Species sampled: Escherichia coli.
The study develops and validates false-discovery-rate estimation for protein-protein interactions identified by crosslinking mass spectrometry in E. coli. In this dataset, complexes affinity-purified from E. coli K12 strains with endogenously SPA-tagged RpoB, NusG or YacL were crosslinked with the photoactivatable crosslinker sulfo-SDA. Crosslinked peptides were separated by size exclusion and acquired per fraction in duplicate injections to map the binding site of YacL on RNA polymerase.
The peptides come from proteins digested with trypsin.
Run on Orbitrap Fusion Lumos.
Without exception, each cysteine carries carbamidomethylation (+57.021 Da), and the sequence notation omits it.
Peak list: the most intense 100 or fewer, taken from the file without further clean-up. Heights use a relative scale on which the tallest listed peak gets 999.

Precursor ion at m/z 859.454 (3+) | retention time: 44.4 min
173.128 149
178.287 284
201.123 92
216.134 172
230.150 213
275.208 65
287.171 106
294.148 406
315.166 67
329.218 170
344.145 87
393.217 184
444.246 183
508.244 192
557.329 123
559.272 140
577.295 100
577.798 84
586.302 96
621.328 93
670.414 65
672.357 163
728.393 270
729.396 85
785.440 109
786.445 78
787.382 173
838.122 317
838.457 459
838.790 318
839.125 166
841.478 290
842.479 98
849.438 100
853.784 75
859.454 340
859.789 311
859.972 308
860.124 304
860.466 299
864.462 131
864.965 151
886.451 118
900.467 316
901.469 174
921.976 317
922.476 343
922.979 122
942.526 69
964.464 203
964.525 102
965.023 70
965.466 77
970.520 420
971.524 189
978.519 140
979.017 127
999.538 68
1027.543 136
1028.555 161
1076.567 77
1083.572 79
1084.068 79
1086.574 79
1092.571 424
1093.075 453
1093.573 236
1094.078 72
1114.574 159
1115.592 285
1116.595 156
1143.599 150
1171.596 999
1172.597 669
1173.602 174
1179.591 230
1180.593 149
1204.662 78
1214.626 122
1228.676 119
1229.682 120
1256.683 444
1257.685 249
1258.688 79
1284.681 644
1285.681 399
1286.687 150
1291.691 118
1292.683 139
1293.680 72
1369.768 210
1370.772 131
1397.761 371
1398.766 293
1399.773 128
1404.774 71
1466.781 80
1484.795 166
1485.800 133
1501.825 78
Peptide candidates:
1) SLLREEIEGSGILSKDDIIDVM(ox)K 99%
Modified residues: oxidation on M22 | Monoisotopic mass: 2575.3415 Da | Intensity explained: 83% | Bonds covered: 17 of 22 | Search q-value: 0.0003 | Source protein: DNA-directed RNA polymerase subunit beta (rpoB, P0A8V4) | Position in protein: 408-430 | Taxon: Escherichia coli
Interpreted peaks:
| m/z | ion |
|---|---|
| 173.128 | a2 |
| 201.123 | b2 |
| 216.134 | internal-SK |
| 230.150 | y2-CH4SO |
| 294.148 | y2 |
| 315.166 | internal-GSGI |
| 329.218 | y3-CH4SO |
| 344.145 | internal-DDI |
| 393.217 | y3 |
| 444.246 | y4-CH4SO |
| 508.244 | y4 |
| 557.329 | y5-CH4SO |
| 577.295 | b11-H2O 2+ |
| 577.798 | b11-H2O 2+ 13C |
| 586.302 | b11 2+ |
| 621.328 | y5 |
| 670.414 | y6-CH4SO |
| 728.393 | b6 |
| 729.396 | b6 13C |
| 785.440 | y7-CH4SO |
| 786.445 | y7-CH4SO 13C |
| 838.122 | precursor-CH4SO 3+ |
| 838.457 | precursor-CH4SO 3+ 13C |
| 838.790 | precursor-CH4SO 3+ 13C2 |
| 839.125 | precursor-CH4SO 3+ 13C3 |
| 841.478 | b7 |
| 842.479 | b7 13C |
| 849.438 | y7 |
| 853.784 | precursor-NH3 3+ |
| 859.454 | precursor 3+ |
| 859.789 | precursor 3+ 13C |
| 860.124 | precursor 3+ 13C2 |
| 860.466 | precursor 3+ 13C3 |
| 864.462 | b16 2+ |
| 864.965 | b16 2+ 13C |
| 900.467 | y8-CH4SO |
| 901.469 | y8-CH4SO 13C |
| 921.976 | b17 2+ |
| 922.476 | b17 2+ 13C |
| 922.979 | b17 2+ 13C2 |
| 942.526 | a8 |
| 964.464 | y8 |
| 965.466 | y8 13C |
| 970.520 | b8 |
| 971.524 | b8 13C |
| 978.519 | b18 2+ |
| 979.017 | b18 2+ 13C |
| 1027.543 | b9 |
| 1028.555 | b9 13C |
| 1083.572 | b20-H2O 2+ |
| 1084.068 | b20-H2O 2+ 13C |
| 1086.574 | a10 |
| 1114.574 | b10 |
| 1115.592 | y10-CH4SO |
| 1116.595 | y10-CH4SO 13C |
| 1143.599 | a11 |
| 1171.596 | b11 |
| 1172.597 | b11 13C |
| 1173.602 | b11 13C2 |
| 1179.591 | y10 |
| 1180.593 | y10 13C |
| 1228.676 | y11-CH4SO |
| 1229.682 | y11-CH4SO 13C |
| 1256.683 | a12 |
| 1257.685 | a12 13C |
| 1258.688 | a12 13C2 |
| 1284.681 | b12 |
| 1285.681 | b12 13C |
| 1286.687 | b12 13C2 |
| 1292.683 | y11 |
| 1293.680 | y11 13C |
| 1369.768 | a13 |
| 1370.772 | a13 13C |
| 1397.761 | b13 |
| 1398.766 | b13 13C |
| 1399.773 | b13 13C2 |
| 1466.781 | b14-H2O |
| 1484.795 | b14 |
| 1485.800 | b14 13C |